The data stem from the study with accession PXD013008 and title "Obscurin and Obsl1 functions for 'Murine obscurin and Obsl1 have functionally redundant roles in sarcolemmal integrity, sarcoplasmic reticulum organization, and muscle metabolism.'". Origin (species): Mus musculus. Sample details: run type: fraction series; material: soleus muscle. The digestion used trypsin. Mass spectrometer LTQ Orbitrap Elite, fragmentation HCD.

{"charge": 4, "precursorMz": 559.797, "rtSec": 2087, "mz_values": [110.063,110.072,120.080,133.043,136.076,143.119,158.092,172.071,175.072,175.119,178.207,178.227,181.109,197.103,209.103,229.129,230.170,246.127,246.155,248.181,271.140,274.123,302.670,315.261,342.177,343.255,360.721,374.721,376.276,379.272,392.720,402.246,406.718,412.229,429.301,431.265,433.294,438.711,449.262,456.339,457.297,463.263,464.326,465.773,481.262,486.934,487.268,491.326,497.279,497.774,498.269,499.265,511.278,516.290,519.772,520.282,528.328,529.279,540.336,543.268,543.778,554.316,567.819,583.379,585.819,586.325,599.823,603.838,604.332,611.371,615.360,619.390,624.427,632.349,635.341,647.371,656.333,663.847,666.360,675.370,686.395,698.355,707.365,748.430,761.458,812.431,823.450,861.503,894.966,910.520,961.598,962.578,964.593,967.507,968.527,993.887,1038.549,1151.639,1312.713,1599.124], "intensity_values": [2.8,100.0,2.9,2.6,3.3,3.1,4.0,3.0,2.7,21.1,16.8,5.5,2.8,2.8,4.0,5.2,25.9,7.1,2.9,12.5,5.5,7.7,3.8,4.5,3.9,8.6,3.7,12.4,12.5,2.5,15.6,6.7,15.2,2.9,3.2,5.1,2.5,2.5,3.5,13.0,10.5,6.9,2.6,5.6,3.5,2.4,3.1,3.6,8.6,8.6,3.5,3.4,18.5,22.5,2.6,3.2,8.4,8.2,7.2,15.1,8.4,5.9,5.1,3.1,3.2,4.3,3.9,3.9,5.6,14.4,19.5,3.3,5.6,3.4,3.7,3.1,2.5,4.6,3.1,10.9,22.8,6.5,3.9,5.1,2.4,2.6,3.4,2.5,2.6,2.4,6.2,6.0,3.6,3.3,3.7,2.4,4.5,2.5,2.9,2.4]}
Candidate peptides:
1) (+229.16)-INM(+15.99)AHLC(+57.02)IAGSHAVNGVAR | firm, 99%
PTMs: a TMT 6/10/11-plex tag on the N-terminus, oxidation on M3 and carbamidomethylation on C7
Matched intensity: 60%
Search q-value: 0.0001
Observed mass: 2235.159 Da
Order not shown by the fragments: G16-V17
Interpreted peaks: y1 at 175.119, y2 at 246.155, y4 at 402.246, y5 at 516.290, y6 at 615.360, y7 at 686.395, y8 at 823.450, y8++ at 412.229, y10 at 967.507, y11 at 1038.549, y11++ at 519.772, y12 at 1151.639, y13++ at 656.333, b1 at 343.255, b2 at 457.297, b3 at 604.332, b4 at 675.370, b5 at 812.431, b5++ at 406.718, b6++ at 463.263, b7++ at 543.268, b8++ at 599.823, b9++ at 635.341, b10++ at 663.847, b11++ at 707.365, y1-NH3 at 158.092, y2-NH3 at 229.129, y5-NH3 at 499.265, b3-CH4SO at 540.336, b3-H2O at 586.325, b4-CH4SO at 611.371, b5-CH4SO at 748.430, b11-H2O++ at 698.355, a1 at 315.261, a2 at 429.301, a4 at 647.371, internal NG at 172.071, internal AH-CO at 181.109, internal AH at 209.103, internal LC(+57.02)-CO at 246.127, internal VNG at 271.140, internal LC(+57.02) at 274.123, internal AVNG at 342.177, imm(H) at 110.072, imm(C(cam)) at 133.043, tag ion at 230.170